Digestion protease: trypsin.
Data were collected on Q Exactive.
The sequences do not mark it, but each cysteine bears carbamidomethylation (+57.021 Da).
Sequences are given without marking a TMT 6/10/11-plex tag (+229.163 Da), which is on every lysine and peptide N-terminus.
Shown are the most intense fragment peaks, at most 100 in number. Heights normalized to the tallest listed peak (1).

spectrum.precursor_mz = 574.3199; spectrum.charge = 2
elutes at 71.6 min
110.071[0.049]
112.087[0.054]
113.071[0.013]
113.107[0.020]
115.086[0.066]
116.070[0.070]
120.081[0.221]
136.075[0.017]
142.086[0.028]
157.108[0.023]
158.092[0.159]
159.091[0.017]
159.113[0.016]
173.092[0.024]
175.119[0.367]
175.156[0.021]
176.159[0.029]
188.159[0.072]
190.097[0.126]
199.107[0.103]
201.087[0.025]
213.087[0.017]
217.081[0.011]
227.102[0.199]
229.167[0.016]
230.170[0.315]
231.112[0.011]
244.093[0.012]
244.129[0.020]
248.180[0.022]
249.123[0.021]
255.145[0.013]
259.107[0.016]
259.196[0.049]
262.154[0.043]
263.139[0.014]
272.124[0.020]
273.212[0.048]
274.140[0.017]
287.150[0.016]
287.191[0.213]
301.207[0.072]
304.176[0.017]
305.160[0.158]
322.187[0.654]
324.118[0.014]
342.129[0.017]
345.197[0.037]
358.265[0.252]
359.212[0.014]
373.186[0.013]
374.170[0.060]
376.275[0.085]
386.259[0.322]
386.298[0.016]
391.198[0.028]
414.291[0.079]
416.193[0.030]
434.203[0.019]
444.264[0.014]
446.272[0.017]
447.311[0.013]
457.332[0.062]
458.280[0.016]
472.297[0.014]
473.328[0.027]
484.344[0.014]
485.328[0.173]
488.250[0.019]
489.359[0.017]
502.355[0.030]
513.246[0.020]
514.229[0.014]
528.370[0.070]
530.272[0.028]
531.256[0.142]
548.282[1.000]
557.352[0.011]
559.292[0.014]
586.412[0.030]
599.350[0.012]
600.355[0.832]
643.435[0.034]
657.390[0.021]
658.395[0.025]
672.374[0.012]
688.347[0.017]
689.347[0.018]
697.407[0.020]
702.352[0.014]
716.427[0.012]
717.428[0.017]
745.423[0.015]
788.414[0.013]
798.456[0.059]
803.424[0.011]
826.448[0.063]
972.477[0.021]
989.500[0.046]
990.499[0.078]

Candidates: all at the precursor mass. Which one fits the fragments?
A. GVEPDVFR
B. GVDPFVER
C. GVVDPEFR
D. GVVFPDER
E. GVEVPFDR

C
b and y ions that find a matching peak: 5 for A, 4 for B, 9 for C, 4 for D and 3 for E.

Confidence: 99%
Interpreted peaks:
m/z 112.087: imm(R-NH3)
m/z 120.081: imm(F)
m/z 157.108: y1-H2O+
m/z 158.092: y1-NH3+
m/z 175.119: y1+
m/z 199.107: int(PE-CO)
m/z 213.087: int(DP)
m/z 227.102: int(PE)
m/z 230.170: tag ion
m/z 259.196: a1+
m/z 287.191: b1+
m/z 304.176: y2-H2O+
m/z 305.160: y2-NH3+
m/z 322.187: y2+
m/z 324.118: int(DPE-H2O)
m/z 342.129: int(DPE)
m/z 358.265: a2+
m/z 374.170: int(PEF)
m/z 386.259: b2+
m/z 434.203: y3-NH3+
m/z 457.332: a3+
m/z 485.328: b3+
m/z 530.272: y4-H2O+
m/z 531.256: y4-NH3+
m/z 548.282: y4+
m/z 600.355: b4+
m/z 697.407: b5+
m/z 798.456: a6+
m/z 826.448: b6+